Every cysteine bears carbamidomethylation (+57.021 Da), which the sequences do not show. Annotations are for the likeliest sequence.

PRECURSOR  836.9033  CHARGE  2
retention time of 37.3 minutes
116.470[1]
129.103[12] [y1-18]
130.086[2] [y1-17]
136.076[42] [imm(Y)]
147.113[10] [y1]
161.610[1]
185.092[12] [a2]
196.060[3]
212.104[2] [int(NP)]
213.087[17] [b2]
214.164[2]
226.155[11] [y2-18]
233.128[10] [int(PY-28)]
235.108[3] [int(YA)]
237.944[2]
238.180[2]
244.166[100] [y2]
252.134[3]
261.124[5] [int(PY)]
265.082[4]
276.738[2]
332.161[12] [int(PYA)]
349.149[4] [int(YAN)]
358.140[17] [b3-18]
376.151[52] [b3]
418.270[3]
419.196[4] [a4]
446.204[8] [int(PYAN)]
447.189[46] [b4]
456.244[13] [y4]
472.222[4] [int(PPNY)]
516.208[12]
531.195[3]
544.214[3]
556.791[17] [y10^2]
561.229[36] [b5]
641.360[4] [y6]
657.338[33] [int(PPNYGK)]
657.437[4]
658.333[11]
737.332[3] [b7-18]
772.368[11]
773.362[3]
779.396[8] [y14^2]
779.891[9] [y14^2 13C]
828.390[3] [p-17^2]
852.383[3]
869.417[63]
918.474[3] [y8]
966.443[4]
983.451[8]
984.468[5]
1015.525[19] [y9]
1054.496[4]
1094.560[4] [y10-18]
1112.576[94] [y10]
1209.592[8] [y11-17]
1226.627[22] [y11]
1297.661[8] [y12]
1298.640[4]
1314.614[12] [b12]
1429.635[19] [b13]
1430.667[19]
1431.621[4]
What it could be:
* DPYANPPNYGKPDPK (99%)
Elemental formula: C76H109N19O24; Mass error: +1.6 ppm; Cleavages seen: 12 of 14; Organism: Homo sapiens; Neutral mass: 1671.792 Da

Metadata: Sample origin: Homo sapiens. Fragmentation: HCD.